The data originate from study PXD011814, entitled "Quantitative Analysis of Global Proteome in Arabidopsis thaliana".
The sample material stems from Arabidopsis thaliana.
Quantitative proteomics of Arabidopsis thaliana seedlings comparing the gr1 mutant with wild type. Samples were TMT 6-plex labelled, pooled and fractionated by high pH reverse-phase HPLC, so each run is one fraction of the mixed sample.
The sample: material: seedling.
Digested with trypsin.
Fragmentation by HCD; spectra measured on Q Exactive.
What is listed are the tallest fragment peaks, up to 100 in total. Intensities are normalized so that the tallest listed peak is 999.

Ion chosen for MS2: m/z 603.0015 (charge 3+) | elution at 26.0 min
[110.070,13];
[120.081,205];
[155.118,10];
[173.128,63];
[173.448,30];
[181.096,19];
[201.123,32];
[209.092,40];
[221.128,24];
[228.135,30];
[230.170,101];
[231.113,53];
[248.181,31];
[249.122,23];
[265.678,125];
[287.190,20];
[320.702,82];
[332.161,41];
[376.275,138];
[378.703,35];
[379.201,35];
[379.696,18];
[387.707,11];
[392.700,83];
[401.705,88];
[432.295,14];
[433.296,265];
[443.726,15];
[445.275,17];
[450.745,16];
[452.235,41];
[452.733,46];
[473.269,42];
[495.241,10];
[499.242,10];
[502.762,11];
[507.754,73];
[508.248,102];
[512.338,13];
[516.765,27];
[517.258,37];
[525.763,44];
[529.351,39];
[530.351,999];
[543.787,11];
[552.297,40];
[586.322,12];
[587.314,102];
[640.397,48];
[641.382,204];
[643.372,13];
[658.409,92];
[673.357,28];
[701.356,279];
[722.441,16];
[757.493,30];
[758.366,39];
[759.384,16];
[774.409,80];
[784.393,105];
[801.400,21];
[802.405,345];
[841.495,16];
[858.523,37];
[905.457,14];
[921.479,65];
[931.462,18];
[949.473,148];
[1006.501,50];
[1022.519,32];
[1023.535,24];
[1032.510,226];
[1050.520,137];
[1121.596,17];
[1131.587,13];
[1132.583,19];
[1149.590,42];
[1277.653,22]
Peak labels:
120.081 F immonium
173.128 int TV-CO
201.123 int TV
221.128 int TF-CO
228.135 int VQ
230.170 whole tag
231.113 int TF-H2O
249.122 int TF
265.678 y3^2
287.190 b1
376.275 y1
433.296 y2
445.275 a2
473.269 b2
512.338 y3-H2O
530.351 y3
587.314 b4
640.397 y4-H2O
641.382 y4-NH3
658.409 y4
673.357 a5
701.356 b5
774.409 a6
784.393 b6-H2O
802.405 b6
841.495 y6-NH3
858.523 y6
921.479 a7
931.462 b7-H2O
949.473 b7
1022.519 a8
1032.510 b8-H2O
1050.520 b8
1121.596 a9
1131.587 b9-H2O
1149.590 b9
1277.653 b10
ID: [TMT6plex]-GWGGNTFTVQPGK[TMT6plex] (0.99)
Calculated mass: 1805.9830 Da
Matched intensity: 76%
Cleavages seen: 11 of 12
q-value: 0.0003
Measured neutral mass: 1805.983 Da
Stretches of unproven order: none